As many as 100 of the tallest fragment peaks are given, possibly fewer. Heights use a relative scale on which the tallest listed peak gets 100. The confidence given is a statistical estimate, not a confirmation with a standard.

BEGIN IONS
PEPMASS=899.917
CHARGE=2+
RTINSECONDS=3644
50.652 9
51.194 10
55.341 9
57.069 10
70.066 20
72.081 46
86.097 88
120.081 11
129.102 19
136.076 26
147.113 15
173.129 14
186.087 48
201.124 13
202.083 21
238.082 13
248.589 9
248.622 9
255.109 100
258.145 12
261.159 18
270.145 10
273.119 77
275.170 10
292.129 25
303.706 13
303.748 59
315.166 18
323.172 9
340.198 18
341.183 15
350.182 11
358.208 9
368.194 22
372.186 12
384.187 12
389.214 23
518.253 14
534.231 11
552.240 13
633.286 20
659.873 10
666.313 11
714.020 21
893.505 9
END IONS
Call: ANSISNLMSTFDENQK 0.90
Elemental formula: C74H119N21O29S; Calculated monoisotopic mass: 1797.8203 Da; Intensity explained: 55%; Backbone bonds with an ion: 7 of 15; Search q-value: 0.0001; Protein: Cell shape-determining protein MreC (mreC, A0A3F3H172); Taxon: Fructobacillus tropaeoli; Precursor neutral mass: 1797.819 Da
Peak assignments:
Imm-L/I	86.097
Imm-F	120.081
y1-H2O	129.102
y1	147.113
int. SI-CO	173.129
b2	186.087
int. SI	201.124
int. NS	202.083
b3-H2O	255.109
y2-NH3	258.145
b3	273.119
y2	275.170
int. NSI	315.166
b4-H2O	368.194
y3-NH3	372.186
y3	389.214
y4	518.253
y5	633.286

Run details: Species of origin: Fructobacillus tropaeoli. Recorded for this sample: strain: CRL 2034; material: cell-free extract; medium: MRSf; time: 24 h growth; extract: size-exclusion chromatography selenium peak fraction, trypsin digest. Cleavage enzyme: trypsin. Precursors were fragmented using HCD; instrument: Q Exactive HF.